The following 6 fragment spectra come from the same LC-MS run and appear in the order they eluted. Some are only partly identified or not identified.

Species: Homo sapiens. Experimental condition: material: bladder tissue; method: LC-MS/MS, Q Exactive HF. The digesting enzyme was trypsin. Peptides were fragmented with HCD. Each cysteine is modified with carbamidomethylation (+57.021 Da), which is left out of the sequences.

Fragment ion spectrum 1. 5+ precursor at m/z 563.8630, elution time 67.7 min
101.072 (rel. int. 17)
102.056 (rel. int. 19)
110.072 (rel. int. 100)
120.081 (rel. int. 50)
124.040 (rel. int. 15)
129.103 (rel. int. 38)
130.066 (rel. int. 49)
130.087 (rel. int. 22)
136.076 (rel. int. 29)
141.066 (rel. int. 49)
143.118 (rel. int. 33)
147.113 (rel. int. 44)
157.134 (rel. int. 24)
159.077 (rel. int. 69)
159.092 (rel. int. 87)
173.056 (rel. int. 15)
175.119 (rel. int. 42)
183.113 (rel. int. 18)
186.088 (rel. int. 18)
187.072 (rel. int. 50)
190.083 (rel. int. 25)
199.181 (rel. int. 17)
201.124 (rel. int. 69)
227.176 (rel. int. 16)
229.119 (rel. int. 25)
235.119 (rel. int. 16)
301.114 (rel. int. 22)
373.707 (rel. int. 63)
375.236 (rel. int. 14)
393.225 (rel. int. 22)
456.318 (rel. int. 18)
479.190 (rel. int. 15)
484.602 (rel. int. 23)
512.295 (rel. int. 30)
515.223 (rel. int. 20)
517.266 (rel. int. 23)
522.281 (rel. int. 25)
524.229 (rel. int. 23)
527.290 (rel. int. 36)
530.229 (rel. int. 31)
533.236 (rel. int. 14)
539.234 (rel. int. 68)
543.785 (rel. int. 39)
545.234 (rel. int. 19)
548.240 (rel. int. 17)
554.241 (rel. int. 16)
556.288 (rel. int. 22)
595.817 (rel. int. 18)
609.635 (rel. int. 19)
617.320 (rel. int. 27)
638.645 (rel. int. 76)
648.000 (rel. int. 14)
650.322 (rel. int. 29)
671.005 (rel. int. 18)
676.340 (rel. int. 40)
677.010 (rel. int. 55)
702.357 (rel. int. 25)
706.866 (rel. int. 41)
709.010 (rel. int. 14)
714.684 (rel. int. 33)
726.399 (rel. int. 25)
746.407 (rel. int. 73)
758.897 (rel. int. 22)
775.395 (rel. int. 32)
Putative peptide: GEDGQWDLSNYHLMDLGHPHHSIR isolated at M+1 0.90
Mods: none
Formula: C122H176N38O38S
Share of listed intensity explained: 53%
Protein match: C-Jun-amino-terminal kinase-interacting protein 3 (MAPK8IP3, Q9UPT6)
Location: 1027-1050
Species: Homo sapiens
Assignments: imm Q 101.072 | imm E 102.056 | imm H 110.072 | imm Y 136.076 | a2 159.077 | imm W 159.092 | internal DG 173.056 | y1 175.119 | internal LS-H2O 183.113 | internal GQ 186.088 | b2 187.072 | internal LS 201.124 | internal DL 229.119 | internal HP 235.119 | internal DGQ 301.114 | y6++ 373.707 | y3 375.236 | y4 512.295 | y13+++ 517.266 | y9++ 527.290 | y15+++ 609.635 | y16+++ 638.645 | y11++ 650.322 | y17+++ 676.340 | y12++ 706.866 | y18+++ 714.684 | y6 746.407 | y13++ 775.395

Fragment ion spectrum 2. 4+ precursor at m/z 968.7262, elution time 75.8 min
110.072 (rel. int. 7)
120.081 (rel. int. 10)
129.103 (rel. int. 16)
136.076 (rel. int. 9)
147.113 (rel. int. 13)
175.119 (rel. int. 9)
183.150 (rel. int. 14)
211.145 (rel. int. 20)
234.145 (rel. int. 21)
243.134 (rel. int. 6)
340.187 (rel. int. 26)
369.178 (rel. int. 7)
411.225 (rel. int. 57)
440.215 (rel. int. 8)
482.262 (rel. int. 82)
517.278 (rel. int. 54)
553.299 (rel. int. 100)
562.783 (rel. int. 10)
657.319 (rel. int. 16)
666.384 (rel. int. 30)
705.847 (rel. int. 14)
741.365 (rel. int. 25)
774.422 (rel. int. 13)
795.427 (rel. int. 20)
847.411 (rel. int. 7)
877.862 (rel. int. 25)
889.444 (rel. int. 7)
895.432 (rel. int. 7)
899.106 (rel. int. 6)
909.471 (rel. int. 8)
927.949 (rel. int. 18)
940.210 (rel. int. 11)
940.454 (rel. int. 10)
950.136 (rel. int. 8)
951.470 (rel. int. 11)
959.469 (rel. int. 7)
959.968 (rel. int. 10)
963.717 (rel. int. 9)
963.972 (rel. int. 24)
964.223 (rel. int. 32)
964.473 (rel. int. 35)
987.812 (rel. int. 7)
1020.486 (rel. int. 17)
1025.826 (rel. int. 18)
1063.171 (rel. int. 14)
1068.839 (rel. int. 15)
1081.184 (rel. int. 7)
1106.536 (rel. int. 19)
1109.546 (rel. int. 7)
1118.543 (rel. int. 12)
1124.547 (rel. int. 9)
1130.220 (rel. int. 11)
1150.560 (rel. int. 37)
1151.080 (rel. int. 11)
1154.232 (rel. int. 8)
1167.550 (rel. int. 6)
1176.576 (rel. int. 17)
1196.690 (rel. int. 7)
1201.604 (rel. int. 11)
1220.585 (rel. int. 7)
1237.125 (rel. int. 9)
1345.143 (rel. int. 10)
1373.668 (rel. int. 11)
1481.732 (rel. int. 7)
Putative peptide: (+42.01)-LGEAAALENNTGSEATGPSRPLPDAPHGVMDSGLPWSK 0.90
Mods: acetylation on the N-terminus
Formula: C166H259N47O58S
Share of listed intensity explained: 40%
Protein match: SH3 and PX domain-containing protein 2B (SH3PXD2B, A1X283)
Location: 449-486
Species: Homo sapiens
Assignments: imm H 110.072 | y1-H2O 129.103 | y1 147.113 | y2 234.145 | y4 517.278 | y12++ 657.319 | y13++ 705.847 | y14++ 741.365 | y7 774.422 | y16++ 847.411 | y8 889.444 | y17-NH3++ 895.432 | b29+++ 951.470 | p-H2O++++ 964.223 | p-NH3++++ 964.473 | y29+++ 987.812 | y9 1020.486 | y30+++ 1025.826 | y31+++ 1068.839 | y32+++ 1106.536 | y33+++ 1130.220 | y22++ 1151.080 | y11 1176.576 | y23++ 1201.604 | y36+++ 1220.585 | y24++ 1237.125 | y27++ 1373.668 | y14 1481.732

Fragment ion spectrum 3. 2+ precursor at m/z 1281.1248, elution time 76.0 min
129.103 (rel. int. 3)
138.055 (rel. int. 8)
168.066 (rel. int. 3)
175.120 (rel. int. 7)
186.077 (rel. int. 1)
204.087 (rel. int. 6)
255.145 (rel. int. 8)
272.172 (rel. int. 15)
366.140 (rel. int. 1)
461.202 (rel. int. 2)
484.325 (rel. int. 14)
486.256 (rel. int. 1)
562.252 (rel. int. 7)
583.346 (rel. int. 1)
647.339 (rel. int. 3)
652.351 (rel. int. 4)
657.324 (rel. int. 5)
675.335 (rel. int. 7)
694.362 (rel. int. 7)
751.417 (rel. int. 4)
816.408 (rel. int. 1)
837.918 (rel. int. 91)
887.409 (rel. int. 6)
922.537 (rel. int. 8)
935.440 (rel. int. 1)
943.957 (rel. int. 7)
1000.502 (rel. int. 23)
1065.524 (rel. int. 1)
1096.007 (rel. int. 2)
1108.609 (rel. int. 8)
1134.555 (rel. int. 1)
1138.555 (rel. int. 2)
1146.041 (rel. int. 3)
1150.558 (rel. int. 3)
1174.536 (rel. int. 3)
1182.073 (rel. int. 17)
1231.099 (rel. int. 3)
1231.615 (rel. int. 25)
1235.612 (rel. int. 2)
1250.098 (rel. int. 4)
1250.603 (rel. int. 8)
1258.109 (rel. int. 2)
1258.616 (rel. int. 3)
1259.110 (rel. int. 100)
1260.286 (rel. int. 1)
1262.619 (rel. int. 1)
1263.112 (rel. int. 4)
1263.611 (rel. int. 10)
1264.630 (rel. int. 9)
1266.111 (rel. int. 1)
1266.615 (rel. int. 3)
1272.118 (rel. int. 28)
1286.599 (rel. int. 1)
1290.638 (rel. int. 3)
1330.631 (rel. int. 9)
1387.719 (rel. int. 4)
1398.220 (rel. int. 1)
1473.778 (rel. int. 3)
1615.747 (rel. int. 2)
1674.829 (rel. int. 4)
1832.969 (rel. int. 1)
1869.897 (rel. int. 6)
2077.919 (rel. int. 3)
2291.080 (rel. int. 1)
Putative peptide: TPSFELPDASERPPTYCELVPR 0.99
Mods: only the fixed ones
Formula: C113H173N29O37S
Share of listed intensity explained: 58%
Protein match: SH2 domain-containing protein 3A (SH2D3A, Q9BRG2)
Location: 216-237
Species: Homo sapiens
Assignments: y1 175.120 | y2-NH3 255.145 | y2 272.172 | internal PSFE 461.202 | y4 484.325 | b5 562.252 | a6 647.339 | b6-H2O 657.324 | b6 675.335 | y11++ 694.362 | y14++ 837.918 | b8 887.409 | y16-NH3++ 935.440 | y16++ 943.957 | y17++ 1000.502 | b19++ 1096.007 | y9 1134.555 | y19++ 1138.555 | b11 1174.536 | y20++ 1182.073 | y10 1231.615 | p-H2O++ 1272.118 | b12 1330.631 | y11 1387.719 | y14 1674.829 | y16-NH3 1869.897 | b18 2077.919

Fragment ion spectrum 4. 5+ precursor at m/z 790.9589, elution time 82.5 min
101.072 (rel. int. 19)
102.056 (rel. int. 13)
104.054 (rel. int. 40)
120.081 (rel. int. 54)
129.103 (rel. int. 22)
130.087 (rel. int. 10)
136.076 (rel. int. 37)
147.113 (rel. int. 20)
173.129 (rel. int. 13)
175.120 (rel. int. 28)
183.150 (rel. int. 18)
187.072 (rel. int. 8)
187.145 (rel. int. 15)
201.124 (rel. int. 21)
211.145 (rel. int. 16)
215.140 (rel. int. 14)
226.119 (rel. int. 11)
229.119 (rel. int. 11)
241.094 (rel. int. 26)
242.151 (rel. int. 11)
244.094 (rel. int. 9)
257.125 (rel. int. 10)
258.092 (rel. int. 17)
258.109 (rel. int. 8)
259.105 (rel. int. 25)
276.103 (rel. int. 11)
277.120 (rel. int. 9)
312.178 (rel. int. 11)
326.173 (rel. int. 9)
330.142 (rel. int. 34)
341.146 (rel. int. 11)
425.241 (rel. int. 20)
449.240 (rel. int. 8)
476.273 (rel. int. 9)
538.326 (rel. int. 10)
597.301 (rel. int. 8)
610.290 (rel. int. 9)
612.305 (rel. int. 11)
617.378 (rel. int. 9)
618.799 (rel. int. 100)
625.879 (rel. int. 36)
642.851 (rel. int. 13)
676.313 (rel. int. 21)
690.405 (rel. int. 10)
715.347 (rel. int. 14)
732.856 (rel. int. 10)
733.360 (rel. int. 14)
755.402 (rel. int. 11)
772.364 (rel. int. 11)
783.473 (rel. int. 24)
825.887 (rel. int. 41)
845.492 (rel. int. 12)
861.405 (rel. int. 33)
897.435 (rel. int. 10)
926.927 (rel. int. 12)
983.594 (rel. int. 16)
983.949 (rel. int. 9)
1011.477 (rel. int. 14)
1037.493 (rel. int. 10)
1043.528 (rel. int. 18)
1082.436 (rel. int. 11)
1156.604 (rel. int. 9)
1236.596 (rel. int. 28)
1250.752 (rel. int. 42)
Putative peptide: GSMYMQQQQPLLSTQDFNMAADIDPQNADVYHHR isolated at M+1 0.75 / GSMYMQQQQPLLSTQ(+0.98)DFNMAADIDPQNADVYHHR 0.10
Protein match: Mitochondrial import receptor subunit TOM70 (TOMM70, O94826)
Location: 374-407
Species: Homo sapiens
Assignments, taking the likeliest candidate: imm Q 101.072 | imm M 104.054 | imm F 120.081 | imm Y 136.076 | internal LS-CO 173.129 | y1 175.120 | internal PL-CO 183.150 | internal AD 187.072 | internal LS 201.124 | internal PL 211.145 | internal QP 226.119 | internal DI 229.119 | internal QD 244.094 | internal QQ 257.125 | b3-H2O 258.092 | internal AAD 258.109 | b3 276.103 | y2 312.178 | internal IDP 326.173 | internal DPQ 341.146 | y3 449.240 | y10-NH3++ 610.290 | y4 612.305 | y10++ 618.799 | y11++ 676.313 | y12++ 732.856 | y12++ iso1 733.360 | y14++ 825.887 | y15++ 861.405 | y7 897.435 | y16++ 926.927 | y17++ 983.949 | y8 1011.477 | b9 1082.436 | y10 1236.596

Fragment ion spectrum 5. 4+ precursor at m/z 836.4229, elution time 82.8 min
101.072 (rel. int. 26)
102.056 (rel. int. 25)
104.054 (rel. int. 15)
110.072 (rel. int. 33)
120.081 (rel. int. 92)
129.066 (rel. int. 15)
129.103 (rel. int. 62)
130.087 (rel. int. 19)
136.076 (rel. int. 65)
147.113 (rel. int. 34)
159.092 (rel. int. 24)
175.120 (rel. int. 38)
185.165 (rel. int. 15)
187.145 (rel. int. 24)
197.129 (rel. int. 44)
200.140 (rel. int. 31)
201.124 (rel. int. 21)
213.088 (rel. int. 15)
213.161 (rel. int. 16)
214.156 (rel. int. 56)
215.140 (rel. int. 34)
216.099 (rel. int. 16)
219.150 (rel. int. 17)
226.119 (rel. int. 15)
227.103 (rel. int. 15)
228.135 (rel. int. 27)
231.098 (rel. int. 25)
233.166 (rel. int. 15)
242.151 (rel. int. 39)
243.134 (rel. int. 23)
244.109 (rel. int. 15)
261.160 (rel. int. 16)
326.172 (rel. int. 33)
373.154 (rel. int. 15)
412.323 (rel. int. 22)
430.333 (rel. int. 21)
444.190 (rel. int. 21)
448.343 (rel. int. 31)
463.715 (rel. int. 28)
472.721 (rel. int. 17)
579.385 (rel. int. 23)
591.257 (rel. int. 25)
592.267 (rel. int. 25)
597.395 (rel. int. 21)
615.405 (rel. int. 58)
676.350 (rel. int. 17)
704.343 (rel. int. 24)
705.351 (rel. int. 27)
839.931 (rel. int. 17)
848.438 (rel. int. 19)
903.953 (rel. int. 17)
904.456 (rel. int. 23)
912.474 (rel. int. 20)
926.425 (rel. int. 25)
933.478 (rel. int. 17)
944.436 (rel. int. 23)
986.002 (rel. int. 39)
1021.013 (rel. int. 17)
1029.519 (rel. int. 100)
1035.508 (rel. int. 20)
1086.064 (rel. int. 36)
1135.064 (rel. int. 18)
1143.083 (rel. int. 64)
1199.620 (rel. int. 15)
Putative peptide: QLTEEQNTLNISFQQATHQLEEKENQIK isolated at M+1 0.90
Mods: none
Formula: C142H229N41O52
Share of listed intensity explained: 61%
Protein match: Golgin subfamily A member 4 (GOLGA4, Q13439)
Location: 1280-1307
Species: Homo sapiens
Assignments: a1 101.072 | imm E 102.056 | imm H 110.072 | imm F 120.081 | y1-H2O 129.103 | y1-NH3 130.087 | y1 147.113 | internal LT-CO 187.145 | internal LT-H2O 197.129 | internal LN-CO 200.140 | internal IS 201.124 | internal TE-H2O 213.088 | a2 214.156 | internal LT 215.140 | internal NT 216.099 | internal LN 228.135 | internal TE 231.098 | b2 242.151 | internal LE 243.134 | b3-NH3 326.172 | y14-NH3++ 839.931 | y14++ 848.438 | y15-NH3++ 903.953 | b23+++ 904.456 | y15++ 912.474 | b8-H2O 926.425 | b8 944.436 | y16++ 986.002 | y17-NH3++ 1021.013 | y17++ 1029.519 | y18++ 1086.064 | y19++ 1143.083 | y20++ 1199.620

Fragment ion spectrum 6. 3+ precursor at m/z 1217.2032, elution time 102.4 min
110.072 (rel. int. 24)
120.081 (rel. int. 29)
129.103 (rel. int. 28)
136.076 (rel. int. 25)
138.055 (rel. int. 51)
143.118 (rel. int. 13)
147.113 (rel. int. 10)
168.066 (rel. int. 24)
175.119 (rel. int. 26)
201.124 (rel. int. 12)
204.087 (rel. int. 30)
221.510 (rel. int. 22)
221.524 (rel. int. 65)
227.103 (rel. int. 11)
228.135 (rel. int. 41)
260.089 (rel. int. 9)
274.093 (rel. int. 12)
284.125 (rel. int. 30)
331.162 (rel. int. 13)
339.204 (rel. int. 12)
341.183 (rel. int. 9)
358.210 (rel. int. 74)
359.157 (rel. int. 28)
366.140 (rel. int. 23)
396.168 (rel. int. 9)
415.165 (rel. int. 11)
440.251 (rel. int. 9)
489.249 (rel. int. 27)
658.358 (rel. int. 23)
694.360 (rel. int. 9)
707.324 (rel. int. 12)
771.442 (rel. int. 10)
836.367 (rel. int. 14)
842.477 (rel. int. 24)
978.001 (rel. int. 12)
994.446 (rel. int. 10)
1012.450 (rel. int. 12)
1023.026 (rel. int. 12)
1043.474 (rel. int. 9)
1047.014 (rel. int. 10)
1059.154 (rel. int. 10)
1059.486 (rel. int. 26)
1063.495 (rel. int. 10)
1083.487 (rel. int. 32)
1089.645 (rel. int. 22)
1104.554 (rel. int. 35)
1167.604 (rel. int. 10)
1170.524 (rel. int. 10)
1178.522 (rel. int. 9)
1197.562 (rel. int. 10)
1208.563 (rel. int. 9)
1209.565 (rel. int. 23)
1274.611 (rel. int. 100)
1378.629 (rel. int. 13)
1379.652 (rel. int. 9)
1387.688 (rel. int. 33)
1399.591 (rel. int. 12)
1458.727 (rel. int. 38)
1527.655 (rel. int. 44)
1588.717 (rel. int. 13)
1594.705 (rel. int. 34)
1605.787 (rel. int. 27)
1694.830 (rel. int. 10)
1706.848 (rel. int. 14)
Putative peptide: ALHGEATNSMASDNQPEGMISESLDNLESMMPNK isolated at M+1 0.90
Mods: none
Formula: C147H238N42O58S4
Share of listed intensity explained: 33%
Protein match: Double-stranded RNA-specific adenosine deaminase (ADAR, P55265)
Location: 679-712
Species: Homo sapiens
Assignments: imm H 110.072 | y1-H2O 129.103 | y1 147.113 | internal PEG 284.125 | y3-NH3 341.183 | y3 358.210 | internal GEAT 359.157 | internal PEGM 415.165 | y4 489.249 | y6 707.324 | y7 836.367 | b10-H2O 994.446 | b10 1012.450 | y9 1063.495 | b11 1083.487 | b12 1170.524 | y10 1178.522 | y12 1378.629 | b14 1399.591 | b15 1527.655 | y14 1594.705